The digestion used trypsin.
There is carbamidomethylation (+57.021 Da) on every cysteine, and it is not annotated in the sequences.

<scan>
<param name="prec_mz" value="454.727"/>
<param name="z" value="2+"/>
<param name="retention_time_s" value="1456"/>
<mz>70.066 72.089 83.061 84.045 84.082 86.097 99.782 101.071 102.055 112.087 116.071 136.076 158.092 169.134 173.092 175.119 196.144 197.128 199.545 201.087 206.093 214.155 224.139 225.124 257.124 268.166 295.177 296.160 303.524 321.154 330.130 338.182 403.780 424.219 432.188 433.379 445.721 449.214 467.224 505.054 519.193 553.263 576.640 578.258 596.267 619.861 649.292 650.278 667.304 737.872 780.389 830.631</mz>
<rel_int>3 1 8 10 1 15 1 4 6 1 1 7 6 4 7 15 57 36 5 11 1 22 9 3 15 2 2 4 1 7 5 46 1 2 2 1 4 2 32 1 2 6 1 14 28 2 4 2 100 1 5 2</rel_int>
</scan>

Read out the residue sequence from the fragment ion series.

Neutral mass 907.439 Da (precursor m/z 454.727, 2+).

y ions in order from the C-terminus, measured from water plus a proton (19.018):
y1 175.119: +156.101 = R
y2 338.182: +163.063 = Y
y3 467.224: +129.042 = E
y4 596.267: +129.043 = E
y5 667.304: +71.037 = A
y6 780.389: +113.085 = L/I
Taking the last y ion from MH+ leaves 128.06 = Q

Matched peptide: QIAEEYR. Calculated mass: 907.440 Da. These steps cannot tell L from I.

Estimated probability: 99%
Assignments: 84.045 -> Imm-E-18 | 86.097 -> Imm-L/I | 101.071 -> a1 | 102.055 -> Imm-E | 112.087 -> Imm-R-17 | 136.076 -> Imm-Y | 158.092 -> y1-17 | 173.092 -> AE-28 internal | 175.119 -> y1 | 201.087 -> AE internal | 214.155 -> a2 | 224.139 -> b2-18 | 225.124 -> b2-17 | 295.177 -> b3-18 | 296.160 -> b3-17 | 321.154 -> y2-17 | 330.130 -> AEE internal | 338.182 -> y2 | 424.219 -> b4-18 | 445.721 -> prec-18^2 | 449.214 -> y3-18 | 467.224 -> y3 | 553.263 -> b5-18 | 578.258 -> y4-18 | 596.267 -> y4 | 649.292 -> y5-18 | 650.278 -> y5-17 | 667.304 -> y5 | 780.389 -> y6